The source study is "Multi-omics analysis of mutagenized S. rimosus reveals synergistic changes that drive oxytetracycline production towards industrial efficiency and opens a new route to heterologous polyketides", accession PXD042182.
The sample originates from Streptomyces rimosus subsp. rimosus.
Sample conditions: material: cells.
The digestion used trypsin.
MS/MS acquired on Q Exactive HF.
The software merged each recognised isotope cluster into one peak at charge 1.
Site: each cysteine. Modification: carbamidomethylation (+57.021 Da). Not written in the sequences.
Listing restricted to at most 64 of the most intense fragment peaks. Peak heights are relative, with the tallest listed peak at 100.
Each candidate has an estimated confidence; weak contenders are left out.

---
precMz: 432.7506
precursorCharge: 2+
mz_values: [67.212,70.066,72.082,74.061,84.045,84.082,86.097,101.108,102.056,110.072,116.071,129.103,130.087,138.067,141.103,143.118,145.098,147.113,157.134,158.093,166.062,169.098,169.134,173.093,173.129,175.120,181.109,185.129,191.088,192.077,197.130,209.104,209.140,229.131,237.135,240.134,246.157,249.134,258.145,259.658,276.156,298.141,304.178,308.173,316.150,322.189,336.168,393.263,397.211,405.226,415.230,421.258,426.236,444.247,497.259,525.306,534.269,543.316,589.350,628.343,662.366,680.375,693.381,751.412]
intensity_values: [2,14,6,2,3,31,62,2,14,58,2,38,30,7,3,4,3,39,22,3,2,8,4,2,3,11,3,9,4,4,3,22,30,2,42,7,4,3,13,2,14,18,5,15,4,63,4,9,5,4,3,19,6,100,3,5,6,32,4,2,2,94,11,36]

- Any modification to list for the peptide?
  Modifications to report: none.

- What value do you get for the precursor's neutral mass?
  Applying (m/z − 1.00728) × 2 yields 863.487 Da.

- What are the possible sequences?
  LAHVPAEK (0.99)

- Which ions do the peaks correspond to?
  Imm-P	70.066
Imm-V	72.082
Imm-E-H2O	84.045
Imm-K-NH3	84.082
Imm-L/I	86.097
Imm-K	101.108
Imm-E	102.056
Imm-H	110.072
y1-H2O	129.103
y1-NH3	130.087
int. PA-CO	141.103
y1	147.113
a2	157.134
int. PA	169.098
int. VP-CO	169.134
int. AH-CO	181.109
b2	185.129
int. VP	197.130
int. AH	209.104
int. HV-CO	209.140
int. HV	237.135
y2-H2O	258.145
b5++	259.658
y2	276.156
int. PAE	298.141
b3-H2O	304.178
int. AHV	308.173
b3	322.189
a4	393.263
int. VPAE	397.211
int. AHVP	405.226
b4	421.258
y4-H2O	426.236
y4	444.247
y5-H2O	525.306
y5	543.316
b6	589.350
y6-H2O	662.366
y6	680.375
y7	751.412

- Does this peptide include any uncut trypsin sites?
  The peptide contains none.

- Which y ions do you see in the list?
  y1, y2, y4, y5, y6 and y7.

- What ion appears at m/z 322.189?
  You are looking at b3 at m/z 322.189, which corresponds to the first 3 residues (LAH), charge 1+.